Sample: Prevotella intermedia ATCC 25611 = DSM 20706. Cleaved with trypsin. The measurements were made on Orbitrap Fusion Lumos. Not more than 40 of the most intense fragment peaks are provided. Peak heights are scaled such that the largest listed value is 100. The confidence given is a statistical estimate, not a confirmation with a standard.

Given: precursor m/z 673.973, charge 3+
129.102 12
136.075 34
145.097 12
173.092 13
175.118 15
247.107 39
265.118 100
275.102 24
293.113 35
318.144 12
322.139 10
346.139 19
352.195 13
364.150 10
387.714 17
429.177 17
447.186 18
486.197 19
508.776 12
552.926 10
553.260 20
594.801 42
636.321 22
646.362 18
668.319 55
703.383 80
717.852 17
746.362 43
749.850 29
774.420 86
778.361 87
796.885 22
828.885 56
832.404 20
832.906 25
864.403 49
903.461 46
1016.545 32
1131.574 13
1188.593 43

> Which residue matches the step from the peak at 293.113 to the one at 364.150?
A gap of 71.037 fits alanine (A), residue mass 71.037.

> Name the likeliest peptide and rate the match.
EYATGYM(+15.99)GDLEAGGGTQKR (confident)

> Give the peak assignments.
265.118: a2
778.361: y15(2+)
774.420: y8
703.383: y7
828.885: y16(2+)
668.319: y13(2+)
864.403: y17(2+)
903.461: y9
746.362: y15-CH4SO(2+)
1188.593: y12
594.801: y12(2+)
293.113: b2
136.075: immonium Y
1016.545: y10
749.850: y14(2+)
832.906: y17-CH4SO(2+)+i
275.102: b2-H2O
796.885: y16-CH4SO(2+)
636.321: y13-CH4SO(2+)
553.260: y16(3+)+i
832.404: y17-CH4SO(2+)
346.139: b3-H2O
646.362: y6
447.186: b4-H2O
717.852: y14-CH4SO(2+)
387.714: y8(2+)
175.118: y1
173.092: internal AT
352.195: y7(2+)
1131.574: y11
145.097: internal AT-CO
508.776: y10(2+)
364.150: b3
552.926: y16(3+)
322.139: internal TGY